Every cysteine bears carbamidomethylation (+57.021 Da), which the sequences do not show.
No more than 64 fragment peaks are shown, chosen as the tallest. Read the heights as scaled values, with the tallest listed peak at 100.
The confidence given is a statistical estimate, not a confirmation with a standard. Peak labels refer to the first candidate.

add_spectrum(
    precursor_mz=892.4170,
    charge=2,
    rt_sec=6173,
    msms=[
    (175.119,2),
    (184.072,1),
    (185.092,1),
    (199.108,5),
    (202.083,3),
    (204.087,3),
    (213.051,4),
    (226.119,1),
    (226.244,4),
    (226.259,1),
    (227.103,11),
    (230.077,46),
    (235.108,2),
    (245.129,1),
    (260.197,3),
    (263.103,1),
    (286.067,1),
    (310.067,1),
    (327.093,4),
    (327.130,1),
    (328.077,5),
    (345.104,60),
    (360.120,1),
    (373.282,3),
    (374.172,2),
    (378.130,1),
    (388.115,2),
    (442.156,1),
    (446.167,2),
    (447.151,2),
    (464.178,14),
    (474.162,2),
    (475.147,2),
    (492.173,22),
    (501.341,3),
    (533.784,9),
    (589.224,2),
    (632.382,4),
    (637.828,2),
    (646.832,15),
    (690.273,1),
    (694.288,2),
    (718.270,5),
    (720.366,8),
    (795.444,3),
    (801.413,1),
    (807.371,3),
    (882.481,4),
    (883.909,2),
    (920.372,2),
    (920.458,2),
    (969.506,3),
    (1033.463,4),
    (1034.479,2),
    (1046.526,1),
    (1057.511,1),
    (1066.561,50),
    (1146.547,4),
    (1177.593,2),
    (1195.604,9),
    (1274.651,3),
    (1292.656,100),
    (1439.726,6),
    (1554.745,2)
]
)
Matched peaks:
y2 +LK 260.197
y3 +L 373.282
y4 +Q 501.341
y5 +M 632.382
y6 +Y 795.444
y7 +S 882.481
y8 +S 969.506
y9 +P 1066.561
y9²⁺ 533.784
y10 +E 1195.604
y11 +P 1292.656
y11²⁺ 646.832
y12 +F 1439.726
y12²⁺ 720.366
y13 +D 1554.745
b2 +ND 230.077
b3 +D 345.104
b4 +F 492.173
b5 +P 589.224
b6 +E 718.270
y10-H2O 1177.593
y11-H2O 1274.651
y11-H2O²⁺ 637.828
b2-NH3 213.051
b3-H2O 327.093
b3-NH3 328.077
b4-H2O 474.162
b4-NH3 475.147
a2 202.083
a4 464.178
a6 690.273
prec-NH3²⁺ 883.909
internal-PS 185.092
internal-PE-CO 199.108
internal-PE 227.103
internal-DF-CO 235.108
internal-FP 245.129
internal-DF 263.103
internal-FPE 374.172
internal-DDF 378.130
internal-PSSYMQ 694.288
Shortlist:
* NDDFPEPSSYMQLLK	99%
Molecular formula: C79H118N18O27S | Theoretical neutral mass: 1782.8135 Da | Precursor error: +3.4 ppm | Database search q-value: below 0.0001 | Measured neutral mass: 1782.819 Da | Residues the ladder does not order: N1-D2, L14-K15

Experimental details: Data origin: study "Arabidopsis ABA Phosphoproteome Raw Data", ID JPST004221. The sample was sourced from Arabidopsis thaliana. Sample details: strain: Col-0; genotype: wild type; material: shoot; treatment: abscisic acid (ABA); dose: 50 µM; time: 90 min; extract: phosphopeptide enrichment (HAMMOC). Proteolysis: trypsin. Fragmentation was carried out by HCD, with Q Exactive as the instrument.